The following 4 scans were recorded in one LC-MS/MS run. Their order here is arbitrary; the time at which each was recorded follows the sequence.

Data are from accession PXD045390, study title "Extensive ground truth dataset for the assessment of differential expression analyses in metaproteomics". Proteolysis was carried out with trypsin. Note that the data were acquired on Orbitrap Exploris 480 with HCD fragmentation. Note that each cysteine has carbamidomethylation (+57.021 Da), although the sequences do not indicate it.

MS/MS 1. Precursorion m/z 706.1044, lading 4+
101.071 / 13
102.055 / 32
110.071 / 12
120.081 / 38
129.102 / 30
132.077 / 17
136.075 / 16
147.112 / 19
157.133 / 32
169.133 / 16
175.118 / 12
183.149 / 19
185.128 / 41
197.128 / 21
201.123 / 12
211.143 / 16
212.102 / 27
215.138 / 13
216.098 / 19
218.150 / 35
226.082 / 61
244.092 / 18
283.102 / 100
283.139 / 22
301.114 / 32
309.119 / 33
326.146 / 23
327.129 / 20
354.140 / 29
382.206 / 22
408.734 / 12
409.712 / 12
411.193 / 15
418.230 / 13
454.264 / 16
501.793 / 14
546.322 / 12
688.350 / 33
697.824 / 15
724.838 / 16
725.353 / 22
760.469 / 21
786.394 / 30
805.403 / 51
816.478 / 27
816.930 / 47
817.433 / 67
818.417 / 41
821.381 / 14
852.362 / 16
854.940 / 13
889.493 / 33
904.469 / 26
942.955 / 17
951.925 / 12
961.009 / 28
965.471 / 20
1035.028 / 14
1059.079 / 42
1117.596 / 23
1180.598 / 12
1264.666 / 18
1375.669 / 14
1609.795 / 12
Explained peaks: 147.112 = y1; 218.150 = y2; 418.230 = y4; 546.322 = y5; 760.469 = y7; 889.493 = y8; 501.793 = y9^2+; 1117.596 = y10; 1264.666 = y11; 816.930 = y15^2+; 942.955 = y17^2+; 1035.028 = y19^2+; 817.433 = y23^3+; 244.092 = b2; 301.114 = b3; 129.102 = y1-H2O; 201.123 = y2-NH3; 226.082 = b2-H2O; 283.102 = b3-H2O; 354.140 = b4-H2O; 102.055 = a1; 216.098 = a2; 157.133 = int(IA-CO); 185.128 = int(IA); 197.128 = int(TL-H2O); 212.102 = int(PN); 215.138 = int(TL); 283.139 = int(APN); 382.206 = int(PNAV); 110.071 = immonium H; 120.081 = immonium F
Proposed peptide: ENGAPNAVIAHDPN(+0.98)GVFDIETLKAEAK (confidence 90%)
RT (min): 95.6

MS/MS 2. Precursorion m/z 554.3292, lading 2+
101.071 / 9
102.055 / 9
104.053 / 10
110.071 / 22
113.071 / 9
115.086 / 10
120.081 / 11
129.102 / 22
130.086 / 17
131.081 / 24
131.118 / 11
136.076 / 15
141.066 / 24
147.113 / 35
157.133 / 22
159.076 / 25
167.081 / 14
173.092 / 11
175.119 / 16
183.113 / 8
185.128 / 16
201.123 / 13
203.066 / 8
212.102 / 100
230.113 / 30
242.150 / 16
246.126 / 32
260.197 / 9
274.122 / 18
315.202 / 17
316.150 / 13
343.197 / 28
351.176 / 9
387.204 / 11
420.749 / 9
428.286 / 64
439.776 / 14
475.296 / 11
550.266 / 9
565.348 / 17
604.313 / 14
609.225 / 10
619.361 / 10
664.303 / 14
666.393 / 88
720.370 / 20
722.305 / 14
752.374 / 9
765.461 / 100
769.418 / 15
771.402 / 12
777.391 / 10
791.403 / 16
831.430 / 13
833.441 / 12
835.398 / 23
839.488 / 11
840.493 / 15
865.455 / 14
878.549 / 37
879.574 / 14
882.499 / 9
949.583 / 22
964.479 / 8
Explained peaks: 147.113 = y1; 260.197 = y2; 428.286 = y4; 565.348 = y5; 666.393 = y6; 765.461 = y7; 878.549 = y8; 439.776 = y8^2+; 949.583 = y9; 475.296 = y9^2+; 159.076 = b2; 230.113 = b3; 343.197 = b4; 129.102 = y1-H2O; 130.086 = y1-NH3; 141.066 = b2-H2O; 212.102 = b3-H2O; 131.081 = a2; 315.202 = a4; 157.133 = int(AL-CO); 173.092 = int(TA); 183.113 = int(VT-H2O); 185.128 = int(AL); 201.123 = int(VT); 110.071 = immonium H
Proposed peptide: GTALVTHPAIK (confidence 99%)
RT (min): 67.3

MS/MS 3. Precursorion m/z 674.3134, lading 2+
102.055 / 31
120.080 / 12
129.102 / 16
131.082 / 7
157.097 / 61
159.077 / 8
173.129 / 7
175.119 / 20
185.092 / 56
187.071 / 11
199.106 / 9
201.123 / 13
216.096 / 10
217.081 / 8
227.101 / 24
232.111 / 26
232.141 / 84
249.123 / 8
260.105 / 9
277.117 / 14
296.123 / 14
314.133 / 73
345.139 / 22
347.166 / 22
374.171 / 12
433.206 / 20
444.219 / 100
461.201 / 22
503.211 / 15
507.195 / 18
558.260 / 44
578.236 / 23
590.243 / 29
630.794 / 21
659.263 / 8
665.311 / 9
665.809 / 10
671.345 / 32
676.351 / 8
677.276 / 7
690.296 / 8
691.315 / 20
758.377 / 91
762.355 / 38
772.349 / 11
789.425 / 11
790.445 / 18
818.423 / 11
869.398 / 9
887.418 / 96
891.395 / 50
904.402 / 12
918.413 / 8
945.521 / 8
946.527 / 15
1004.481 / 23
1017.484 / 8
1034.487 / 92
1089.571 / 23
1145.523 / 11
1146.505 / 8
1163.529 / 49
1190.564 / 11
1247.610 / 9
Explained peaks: 175.119 = y1; 232.141 = y2; 347.166 = y3; 444.219 = y4; 558.260 = y5; 671.345 = y6; 758.377 = y7; 887.418 = y8; 1034.487 = y9; 1163.529 = y10; 630.794 = y11^2+; 185.092 = b2; 314.133 = b3; 461.201 = b4; 590.243 = b5; 677.276 = b6; 904.402 = b8; 1145.523 = y10-H2O; 1146.505 = y10-NH3; 296.123 = b3-H2O; 659.263 = b6-H2O; 772.349 = b7-H2O; 157.097 = a2; 433.206 = a4; 665.311 = parent-H2O^2+; 173.129 = int(SL-CO); 199.106 = int(PE-CO); 201.123 = int(SL); 217.081 = int(ES); 227.101 = int(PE); 249.123 = int(EF-CO); 277.117 = int(EF); 374.171 = int(PEF); 503.211 = int(PEFE); 102.055 = immonium E; 120.080 = immonium F; 665.809 = parent-H2O^2+ isotope
Proposed peptide: SPEFESLNPN(+0.98)GR (confidence 99%)
RT (min): 68.5

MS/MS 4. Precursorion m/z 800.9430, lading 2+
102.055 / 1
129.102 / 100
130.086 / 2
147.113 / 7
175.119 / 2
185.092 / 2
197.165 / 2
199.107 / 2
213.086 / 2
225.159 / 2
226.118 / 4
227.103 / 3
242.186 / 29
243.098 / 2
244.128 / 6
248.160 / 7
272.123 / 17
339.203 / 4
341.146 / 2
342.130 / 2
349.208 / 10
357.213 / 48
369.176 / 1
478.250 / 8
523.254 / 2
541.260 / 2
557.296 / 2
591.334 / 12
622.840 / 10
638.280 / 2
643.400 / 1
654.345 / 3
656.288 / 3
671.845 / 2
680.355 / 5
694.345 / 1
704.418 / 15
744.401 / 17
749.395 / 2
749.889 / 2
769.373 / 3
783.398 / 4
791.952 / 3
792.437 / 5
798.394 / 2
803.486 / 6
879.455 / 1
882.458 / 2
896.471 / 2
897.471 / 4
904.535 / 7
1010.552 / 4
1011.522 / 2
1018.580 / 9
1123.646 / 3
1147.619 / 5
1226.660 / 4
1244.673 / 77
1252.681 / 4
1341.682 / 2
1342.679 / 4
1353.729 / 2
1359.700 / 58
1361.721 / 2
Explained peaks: 147.113 = y1; 248.160 = y2; 349.208 = y3; 478.250 = y4; 591.334 = y5; 704.418 = y6; 803.486 = y7; 904.535 = y8; 1018.580 = y9; 1147.619 = y10; 1244.673 = y11; 622.840 = y11^2+; 1359.700 = y12; 680.355 = y12^2+; 744.401 = y13^2+; 242.186 = b2; 357.213 = b3; 798.394 = b7; 897.471 = b8; 1010.552 = b9; 1252.681 = b11; 1353.729 = b12; 129.102 = y1-H2O; 130.086 = y1-NH3; 1226.660 = y11-H2O; 1341.682 = y12-H2O; 1342.679 = y12-NH3; 671.845 = y12-NH3^2+; 225.159 = b2-NH3; 339.203 = b3-H2O; 879.455 = b8-H2O; 792.437 = parent-NH3^2+; 185.092 = int(DP-CO); 199.107 = int(PE-CO); 213.086 = int(DP); 227.103 = int(PE); 244.128 = int(KD); 341.146 = int(PEN); 342.130 = int(DPE); 541.260 = int(PENTV); 654.345 = int(PENTVI); 102.055 = immonium E
Proposed peptide: IKDPENTVILETTK (confidence 99%)
RT (min): 68.8